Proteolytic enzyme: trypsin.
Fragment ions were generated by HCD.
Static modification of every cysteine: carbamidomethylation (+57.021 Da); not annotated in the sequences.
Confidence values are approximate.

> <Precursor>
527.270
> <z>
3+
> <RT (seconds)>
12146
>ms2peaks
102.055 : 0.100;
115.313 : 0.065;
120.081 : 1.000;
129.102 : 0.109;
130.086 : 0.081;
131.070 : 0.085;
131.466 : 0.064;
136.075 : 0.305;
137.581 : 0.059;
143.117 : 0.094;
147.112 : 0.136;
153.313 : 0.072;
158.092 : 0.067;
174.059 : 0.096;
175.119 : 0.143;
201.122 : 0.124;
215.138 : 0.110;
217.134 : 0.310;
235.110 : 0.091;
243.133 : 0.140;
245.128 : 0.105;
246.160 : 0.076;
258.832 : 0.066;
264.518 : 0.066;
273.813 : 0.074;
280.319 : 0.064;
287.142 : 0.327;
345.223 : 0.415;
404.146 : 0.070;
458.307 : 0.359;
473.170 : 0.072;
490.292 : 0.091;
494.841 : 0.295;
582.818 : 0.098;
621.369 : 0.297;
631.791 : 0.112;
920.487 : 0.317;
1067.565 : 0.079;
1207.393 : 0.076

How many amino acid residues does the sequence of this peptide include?
The peptide is 13 residues long.

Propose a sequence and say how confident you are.
  [Acetyl]-MIEPFGNQYIVAR (prob. 99%)

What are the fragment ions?
Imm-E at 102.055, Imm-F at 120.081, Imm-Y at 136.075, y1-NH3 at 158.092, b1 at 174.059, y1 at 175.119, IE-CO internal at 215.138, PF-CO internal at 217.134, IE internal at 243.133, PF internal at 245.128, y2 at 246.160, b2 at 287.142, y3 at 345.223, y4 at 458.307, y10 2+ at 582.818, y5 at 621.369, y8 at 920.487, y9 at 1067.565